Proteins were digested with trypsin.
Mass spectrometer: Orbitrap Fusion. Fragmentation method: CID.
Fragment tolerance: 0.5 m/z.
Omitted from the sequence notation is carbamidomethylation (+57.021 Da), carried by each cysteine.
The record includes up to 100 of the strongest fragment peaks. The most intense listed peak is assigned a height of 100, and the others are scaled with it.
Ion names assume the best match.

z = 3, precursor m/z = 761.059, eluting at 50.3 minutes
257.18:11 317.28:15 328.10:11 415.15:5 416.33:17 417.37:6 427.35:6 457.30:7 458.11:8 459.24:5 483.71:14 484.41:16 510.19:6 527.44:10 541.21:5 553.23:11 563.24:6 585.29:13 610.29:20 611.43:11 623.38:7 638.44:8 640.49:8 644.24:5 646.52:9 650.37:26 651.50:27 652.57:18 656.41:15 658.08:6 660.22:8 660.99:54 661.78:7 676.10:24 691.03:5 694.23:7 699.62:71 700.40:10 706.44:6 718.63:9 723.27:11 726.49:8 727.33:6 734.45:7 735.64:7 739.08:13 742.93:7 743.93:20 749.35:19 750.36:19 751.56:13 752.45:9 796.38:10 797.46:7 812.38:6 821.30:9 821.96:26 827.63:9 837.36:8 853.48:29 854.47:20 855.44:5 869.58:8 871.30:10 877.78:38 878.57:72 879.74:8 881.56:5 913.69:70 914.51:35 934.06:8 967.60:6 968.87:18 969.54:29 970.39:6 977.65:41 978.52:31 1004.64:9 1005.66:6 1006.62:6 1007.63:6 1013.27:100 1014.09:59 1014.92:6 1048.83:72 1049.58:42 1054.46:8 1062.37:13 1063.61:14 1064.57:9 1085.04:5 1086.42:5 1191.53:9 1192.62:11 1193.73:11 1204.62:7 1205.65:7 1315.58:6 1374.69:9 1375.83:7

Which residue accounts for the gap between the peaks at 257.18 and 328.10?
A residue mass of 71.04, that of alanine (A), matches the observed gap of 70.92.

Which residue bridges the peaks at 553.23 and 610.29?
The interval measures 57.06 and matches glycine (G), residue mass 57.02.

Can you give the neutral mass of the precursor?
2280.155 Da, found by subtracting 1.00728 from the m/z and multiplying the difference by 3.

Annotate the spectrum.
y(18)^2 1013.27
y(19)^2 1048.83
y(12)^2 or y(19)^3 699.62
y(16)^2 913.69
y(17)^2 977.65
y(15)^2 877.78
y(7) 853.48
y(5) 610.29
y(7) 13C 854.47
y(3) 416.33
y(9)-H2O 1063.61
y(10)^2 585.29
y(20)^3 723.27
b(4) 328.10
b(3) 257.18
y(4) 553.23
y(6) 796.38
b(6) 527.44
y(9)-H2O 13C 1064.57
b(16)-H2O^2 827.63
y(14)^2 821.30
y(6) 13C 797.46
b(7)-NH3 623.38
b(13) 1315.58
b(6)-NH3 510.19
y(3) 13C 417.37

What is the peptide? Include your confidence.
NAAAQALEDTKSDIGWGHQIR (prob. 99%)

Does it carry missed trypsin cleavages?
The number of missed sites is 1: after K11.